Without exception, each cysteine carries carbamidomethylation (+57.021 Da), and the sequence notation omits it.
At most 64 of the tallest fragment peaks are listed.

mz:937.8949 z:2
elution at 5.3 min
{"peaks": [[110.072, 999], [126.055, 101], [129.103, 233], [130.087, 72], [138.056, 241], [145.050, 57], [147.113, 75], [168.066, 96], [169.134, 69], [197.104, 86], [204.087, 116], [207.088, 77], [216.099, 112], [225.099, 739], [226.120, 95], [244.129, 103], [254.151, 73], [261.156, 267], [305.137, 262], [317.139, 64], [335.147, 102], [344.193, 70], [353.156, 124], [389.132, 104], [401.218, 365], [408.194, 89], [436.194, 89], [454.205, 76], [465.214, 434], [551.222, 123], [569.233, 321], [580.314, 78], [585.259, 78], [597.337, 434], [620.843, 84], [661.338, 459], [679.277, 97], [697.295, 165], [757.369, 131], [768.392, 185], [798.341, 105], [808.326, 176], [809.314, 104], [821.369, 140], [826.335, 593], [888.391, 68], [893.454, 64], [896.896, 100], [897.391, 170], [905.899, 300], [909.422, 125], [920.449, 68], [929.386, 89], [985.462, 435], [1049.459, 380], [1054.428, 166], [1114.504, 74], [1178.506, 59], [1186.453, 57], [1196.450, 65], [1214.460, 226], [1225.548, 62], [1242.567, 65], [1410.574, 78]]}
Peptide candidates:
1) HSQTDQEPMCPVGM[+15.9949]NK (prob. 99%)
Modified residues: oxidation on M14 | Theoretical neutral mass: 1873.7757 Da | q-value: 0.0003 | From protein: Collagen alpha-2(IV) chain (COL4A2, P08572) | Protein positions: 1495-1510 | Organism: Homo sapiens | Observed mass: 1873.775 Da | Order taken from the database: H1-S2, P8-M9, P11-V12
Fragment ions:
  147.113 y1
  261.156 y2
  408.194 y3
  465.214 y4
  661.338 y6
  821.369 y7
  1049.459 y9
  1178.506 y10
  225.099 b2
  353.156 b3
  454.205 b4
  569.233 b5
  697.295 b6
  826.335 b7
  1054.428 b9
  1214.460 b10
  1410.574 b12
  129.103 y1-H2O
  130.087 y1-NH3
  244.129 y2-NH3
  344.193 y3-CH4SO
  401.218 y4-CH4SO
  597.337 y6-CH4SO
  757.369 y7-CH4SO
  985.462 y9-CH4SO
  1114.504 y10-CH4SO
  1242.567 y11-CH4SO
  207.088 b2-H2O
  335.147 b3-H2O
  436.194 b4-H2O
  551.222 b5-H2O
  679.277 b6-H2O
  808.326 b7-H2O
  809.314 b7-NH3
  1196.450 b10-H2O
  197.104 a2
  798.341 a7
  905.899 parent-CH4SO(2+)
  929.386 parent-NH3(2+)
  216.099 SQ internal
  254.151 PVG internal
  389.132 PMC internal
  110.072 immonium H

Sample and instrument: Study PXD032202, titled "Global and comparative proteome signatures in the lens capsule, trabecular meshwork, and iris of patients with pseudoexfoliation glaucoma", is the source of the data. This sample is of Homo sapiens origin. Experimental condition: clinical group: pseudoexfoliation glaucoma. Digestion: trypsin. Precursors were fragmented using HCD; instrument: Q Exactive.